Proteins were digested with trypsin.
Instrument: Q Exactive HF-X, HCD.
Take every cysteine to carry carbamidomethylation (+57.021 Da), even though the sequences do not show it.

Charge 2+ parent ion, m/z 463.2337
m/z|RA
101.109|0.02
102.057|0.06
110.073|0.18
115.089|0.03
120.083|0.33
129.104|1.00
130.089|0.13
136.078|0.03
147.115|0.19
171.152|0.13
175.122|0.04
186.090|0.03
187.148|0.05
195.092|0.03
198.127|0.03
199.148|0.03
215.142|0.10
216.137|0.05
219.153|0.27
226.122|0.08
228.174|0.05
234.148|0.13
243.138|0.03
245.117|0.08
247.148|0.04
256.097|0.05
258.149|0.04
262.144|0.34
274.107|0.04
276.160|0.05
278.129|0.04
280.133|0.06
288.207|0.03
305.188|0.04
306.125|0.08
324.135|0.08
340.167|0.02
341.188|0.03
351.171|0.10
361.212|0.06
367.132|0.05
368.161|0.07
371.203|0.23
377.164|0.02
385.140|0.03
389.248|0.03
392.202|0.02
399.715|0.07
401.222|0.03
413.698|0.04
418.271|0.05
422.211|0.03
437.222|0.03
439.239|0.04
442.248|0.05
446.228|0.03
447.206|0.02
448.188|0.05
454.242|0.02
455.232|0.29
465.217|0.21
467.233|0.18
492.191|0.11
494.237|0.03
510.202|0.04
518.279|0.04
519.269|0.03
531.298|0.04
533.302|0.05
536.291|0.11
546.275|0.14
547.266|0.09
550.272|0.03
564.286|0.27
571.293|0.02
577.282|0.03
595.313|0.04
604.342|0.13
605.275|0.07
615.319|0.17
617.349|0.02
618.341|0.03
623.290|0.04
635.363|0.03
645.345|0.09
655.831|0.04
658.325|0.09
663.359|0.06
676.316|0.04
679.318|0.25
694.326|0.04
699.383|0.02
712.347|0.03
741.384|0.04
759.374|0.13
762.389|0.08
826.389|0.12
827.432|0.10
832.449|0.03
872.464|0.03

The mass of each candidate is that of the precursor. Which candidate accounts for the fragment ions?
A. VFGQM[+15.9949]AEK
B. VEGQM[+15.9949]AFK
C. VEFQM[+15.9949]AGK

Candidate A, VFGQM[+15.9949]AEK. Series b and y, matched ions: 7 for A, 3 for B and 5 for C.

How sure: confident
What each peak is: Imm-K at 101.109, Imm-E at 102.057, Imm-F at 120.083, y1-H2O at 129.104, y1-NH3 at 130.089, y1 at 147.115, a2 at 219.153, b2 at 247.148, y2-H2O at 258.149, y2 at 276.160, y7(2+) at 413.698, y4 at 494.237, y6-CH4SO at 615.319, y6 at 679.318, y7-CH4SO at 762.389, y7 at 826.389